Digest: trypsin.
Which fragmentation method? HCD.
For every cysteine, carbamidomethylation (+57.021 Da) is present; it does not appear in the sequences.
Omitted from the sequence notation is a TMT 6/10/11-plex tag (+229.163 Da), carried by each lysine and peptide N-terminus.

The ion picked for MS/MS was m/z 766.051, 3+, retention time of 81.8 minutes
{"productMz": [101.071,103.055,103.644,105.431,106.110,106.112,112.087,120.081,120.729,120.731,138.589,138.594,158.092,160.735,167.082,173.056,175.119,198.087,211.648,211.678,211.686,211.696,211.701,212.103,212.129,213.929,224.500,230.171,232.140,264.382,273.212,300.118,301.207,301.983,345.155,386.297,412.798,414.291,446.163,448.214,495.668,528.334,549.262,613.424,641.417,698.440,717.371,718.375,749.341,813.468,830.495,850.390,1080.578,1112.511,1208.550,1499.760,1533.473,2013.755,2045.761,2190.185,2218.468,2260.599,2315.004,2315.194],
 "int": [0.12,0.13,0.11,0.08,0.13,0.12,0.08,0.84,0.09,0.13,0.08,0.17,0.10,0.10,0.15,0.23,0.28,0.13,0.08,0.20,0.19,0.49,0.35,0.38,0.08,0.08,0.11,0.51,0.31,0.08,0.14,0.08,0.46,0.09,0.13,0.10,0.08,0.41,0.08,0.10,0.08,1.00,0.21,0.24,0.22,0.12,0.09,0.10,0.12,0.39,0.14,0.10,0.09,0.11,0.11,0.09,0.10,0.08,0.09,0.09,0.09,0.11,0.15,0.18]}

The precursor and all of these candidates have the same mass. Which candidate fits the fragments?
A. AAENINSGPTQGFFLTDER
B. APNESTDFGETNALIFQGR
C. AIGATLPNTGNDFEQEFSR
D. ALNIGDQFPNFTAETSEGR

Option D: ALNIGDQFPNFTAETSEGR. Matched ions (b and y): 2 for A, 3 for B, 3 for C and 13 for D.

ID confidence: 99%
Marked peaks: 528.334 (b3), 120.081 (Imm-F), 230.171 (whole tag), 301.207 (b1), 414.291 (b2), 813.468 (b6), 212.103 (internal PN), 232.140 (y2), 175.119 (y1), 613.424 (a4), 173.056 (internal GD), 641.417 (b4), 549.262 (y5), 273.212 (a1), 749.341 (y7), 698.440 (b5), 101.071 (Imm-Q), 1208.550 (y11), 850.390 (y8), 158.092 (y1-NH3), 386.297 (a2), 448.214 (y4), 112.087 (Imm-R-NH3)